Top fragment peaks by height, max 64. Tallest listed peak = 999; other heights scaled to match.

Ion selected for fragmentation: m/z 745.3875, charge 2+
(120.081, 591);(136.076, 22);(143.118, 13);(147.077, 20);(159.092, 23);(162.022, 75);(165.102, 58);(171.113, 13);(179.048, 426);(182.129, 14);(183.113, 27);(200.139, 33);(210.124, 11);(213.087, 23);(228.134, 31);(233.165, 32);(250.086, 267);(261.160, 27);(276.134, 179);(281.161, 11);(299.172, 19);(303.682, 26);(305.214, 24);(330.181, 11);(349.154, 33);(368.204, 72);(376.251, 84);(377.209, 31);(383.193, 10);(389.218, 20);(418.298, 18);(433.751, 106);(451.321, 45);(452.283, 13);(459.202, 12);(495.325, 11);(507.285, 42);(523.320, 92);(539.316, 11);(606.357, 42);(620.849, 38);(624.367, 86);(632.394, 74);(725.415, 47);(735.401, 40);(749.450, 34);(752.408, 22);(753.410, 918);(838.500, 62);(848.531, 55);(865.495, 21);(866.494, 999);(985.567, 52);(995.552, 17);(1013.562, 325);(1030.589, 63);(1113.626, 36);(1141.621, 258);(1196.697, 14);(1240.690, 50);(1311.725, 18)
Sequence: [+304.2071]-AFTELFQVAC[+57.0215] (confidence 0.99)
Mods: a TMTpro tag on the N-terminus and carbamidomethylation on C10 | Calculated monoisotopic mass: 1488.7607 Da | Matched intensity: 83% | Backbone bonds with an ion: 9 of 9 | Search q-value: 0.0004 | Species: Mus musculus | Observed mass: 1488.760 Da | Cleavage: one end was not made by the enzyme | Stretches of unproven order: none
Ion assignments:
- 866.494: b5
- 753.410: b4
- 120.081: immonium F
- 179.048: y1
- 1013.562: b6
- 250.086: y2
- 1141.621: b7
- 276.134: FQ internal
- 523.320: b2
- 624.367: b3
- 376.251: b1
- 838.500: a5
- 985.567: a6
- 1240.690: b8
- 725.415: a4
- 606.357: b3-H2O
- 735.401: b4-H2O
- 1113.626: a7
- 349.154: y3
- 200.139: QV-CO internal
- 233.165: LF-CO internal
- 228.134: QV internal
- 261.160: LF internal
- 305.214: intact tag
- 389.218: LFQ internal
- 299.172: QVA internal
- 1311.725: b9
- 995.552: b6-H2O
- 143.118: VA-CO internal
- 171.113: VA internal
- 459.202: y4-H2O
- 495.325: a2

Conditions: Material from Mus musculus was analysed. Proximity biotinylation with an Arl13b-TurboID knock-in mouse was used to map the proteome of primary cilia in brain and compare it with kidney cilia. Streptavidin-enriched biotinylated proteins from TurboID and control tissues were quantified by multiplexed TMTpro proteomics after high-pH fractionation. Experimental condition: extract: streptavidin-enriched biotinylated proteins; fraction: fraction 8. Proteolysis: trypsin. Method used for fragmentation: HCD.